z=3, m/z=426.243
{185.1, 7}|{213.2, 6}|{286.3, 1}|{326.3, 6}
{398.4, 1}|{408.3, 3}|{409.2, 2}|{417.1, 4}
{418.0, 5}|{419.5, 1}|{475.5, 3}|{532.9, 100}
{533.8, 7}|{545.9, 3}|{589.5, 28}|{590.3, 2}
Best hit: VLDDFALKVEK
Match confidence: very strong
Alternative assignments: none
Share of listed intensity explained: 83%; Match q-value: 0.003
Assignments: 185.1 a2 | 213.2 b2 | 418.0 y7^2+ | 475.5 y8^2+ | 532.9 y9^2+ | 589.5 y10^2+

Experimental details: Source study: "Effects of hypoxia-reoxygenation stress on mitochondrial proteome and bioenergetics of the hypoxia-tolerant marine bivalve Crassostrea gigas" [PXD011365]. organism=Magallana gigas. Experimental condition: material: gill mitochondria; extract: phosphoprotein-enriched mitochondrial proteins. The proteins underwent trypsin digestion. Precursors were fragmented using CID. Fragments were measured at unit resolution, so match them within 0.5 m/z.